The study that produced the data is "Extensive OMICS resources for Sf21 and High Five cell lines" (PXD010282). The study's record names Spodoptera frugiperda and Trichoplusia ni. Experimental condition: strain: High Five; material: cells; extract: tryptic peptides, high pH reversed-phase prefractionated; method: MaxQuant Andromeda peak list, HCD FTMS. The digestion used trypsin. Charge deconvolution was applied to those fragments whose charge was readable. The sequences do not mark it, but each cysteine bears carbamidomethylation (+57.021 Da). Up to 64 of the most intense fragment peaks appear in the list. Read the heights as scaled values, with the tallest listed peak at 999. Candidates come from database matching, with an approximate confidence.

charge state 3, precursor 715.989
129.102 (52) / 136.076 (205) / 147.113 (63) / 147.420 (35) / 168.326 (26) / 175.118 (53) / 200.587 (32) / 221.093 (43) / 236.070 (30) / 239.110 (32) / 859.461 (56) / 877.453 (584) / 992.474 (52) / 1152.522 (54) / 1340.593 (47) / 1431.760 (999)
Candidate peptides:
#1 YGSNVDGISTCDPEQYGKR	fairly high, 90%
PTMs: only the fixed ones | Elemental formula: C89H136N26O34S | Share of listed intensity explained: 44% | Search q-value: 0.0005 | Order not shown by the fragments: Y1-G2, S3-I8, S9-T10, P13-K18
Fragment assignments: 175.118 y1+ | 877.453 y7+ | 992.474 y8+ | 1152.522 y9+ | 1340.593 y11+ | 221.093 b2+ | 136.076 immonium Y